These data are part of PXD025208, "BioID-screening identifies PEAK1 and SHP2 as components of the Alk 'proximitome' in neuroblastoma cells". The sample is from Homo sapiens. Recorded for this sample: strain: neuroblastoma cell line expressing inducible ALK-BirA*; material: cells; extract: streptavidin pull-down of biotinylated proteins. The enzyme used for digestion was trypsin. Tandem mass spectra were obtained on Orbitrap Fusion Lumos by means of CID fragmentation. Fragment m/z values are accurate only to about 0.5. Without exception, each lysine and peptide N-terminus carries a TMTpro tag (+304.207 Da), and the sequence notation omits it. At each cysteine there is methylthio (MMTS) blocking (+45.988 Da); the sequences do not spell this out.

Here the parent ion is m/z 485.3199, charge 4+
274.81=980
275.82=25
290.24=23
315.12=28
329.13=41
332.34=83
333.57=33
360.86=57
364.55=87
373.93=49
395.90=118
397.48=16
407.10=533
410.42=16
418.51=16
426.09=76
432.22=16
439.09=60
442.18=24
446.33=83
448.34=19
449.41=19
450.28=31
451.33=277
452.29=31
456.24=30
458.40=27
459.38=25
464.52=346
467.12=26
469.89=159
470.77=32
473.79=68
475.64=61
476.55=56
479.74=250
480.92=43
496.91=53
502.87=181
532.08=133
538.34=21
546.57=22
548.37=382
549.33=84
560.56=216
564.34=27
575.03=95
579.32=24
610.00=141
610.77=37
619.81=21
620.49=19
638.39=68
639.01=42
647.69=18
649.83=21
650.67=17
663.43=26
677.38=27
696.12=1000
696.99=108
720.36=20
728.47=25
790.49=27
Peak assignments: {"451.33": "y1", "548.37": "y2", "274.81": "y2²⁺", "663.43": "y3", "332.34": "y3²⁺", "532.08": "b4²⁺", "560.56": "b5²⁺", "610.00": "b6²⁺", "696.12": "b8²⁺", "452.29": "y1+i", "549.33": "y2+i"}
Putative IDs:
1) KVLLGVGDPK	very strong
Mods: only the fixed ones | Mass error: +0.5 ppm | Intensity explained: 50% | Cleavages seen: 6 of 9 | Protein's organism: Homo sapiens | Order not shown by the fragments: K1-L4